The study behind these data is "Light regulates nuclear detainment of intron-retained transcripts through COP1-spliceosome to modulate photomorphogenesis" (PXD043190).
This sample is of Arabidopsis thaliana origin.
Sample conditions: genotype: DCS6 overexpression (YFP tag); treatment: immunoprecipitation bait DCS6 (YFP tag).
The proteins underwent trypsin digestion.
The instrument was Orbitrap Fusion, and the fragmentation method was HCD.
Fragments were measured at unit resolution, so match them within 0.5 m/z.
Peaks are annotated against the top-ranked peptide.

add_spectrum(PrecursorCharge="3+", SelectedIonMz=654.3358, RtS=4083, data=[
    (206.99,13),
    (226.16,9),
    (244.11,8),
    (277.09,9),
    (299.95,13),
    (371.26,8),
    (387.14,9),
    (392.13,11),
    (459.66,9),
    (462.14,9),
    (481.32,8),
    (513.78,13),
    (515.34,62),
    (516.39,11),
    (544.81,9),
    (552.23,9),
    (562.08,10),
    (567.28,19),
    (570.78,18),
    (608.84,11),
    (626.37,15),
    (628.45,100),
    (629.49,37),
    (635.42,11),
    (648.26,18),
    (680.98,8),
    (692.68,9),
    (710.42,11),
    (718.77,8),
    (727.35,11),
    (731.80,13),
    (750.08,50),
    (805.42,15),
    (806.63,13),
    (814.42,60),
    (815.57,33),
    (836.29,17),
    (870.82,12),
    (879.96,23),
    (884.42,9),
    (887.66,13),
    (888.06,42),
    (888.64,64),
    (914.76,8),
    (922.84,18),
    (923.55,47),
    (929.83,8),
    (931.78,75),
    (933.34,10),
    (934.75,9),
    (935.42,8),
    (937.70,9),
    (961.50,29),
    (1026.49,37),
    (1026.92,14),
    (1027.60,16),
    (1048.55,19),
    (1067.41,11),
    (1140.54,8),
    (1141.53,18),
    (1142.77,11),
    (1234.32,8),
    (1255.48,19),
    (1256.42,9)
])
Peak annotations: 462.14 y(12)+++, 513.78 y(9)++, 515.34 y(4), 516.39 y(4) isotope, 570.78 y(10)++, 608.84 b(11)-H2O++, 628.45 y(5) or y(11)++, 692.68 y(12)++, 710.42 y(6)-NH3, 727.35 y(6), 750.08 y(13)++, 814.42 y(7) or y(14)++, 888.06 y(15)++, 931.78 y(16)++, 935.42 b(8), 1026.49 y(9), 1140.54 y(10), 1234.32 b(11), 1255.48 y(11), 1256.42 y(11) isotope
Possible sequences:
1) VSFEDKDNPDSVLNLLR | confident, 99%
Mods: none | Calculated monoisotopic mass: 1959.9902 Da | Intensity explained: 46% | Cleavages seen: 9 of 16 | Order taken from the database: F3-E4, P9-S11, V12-L13, N14-R17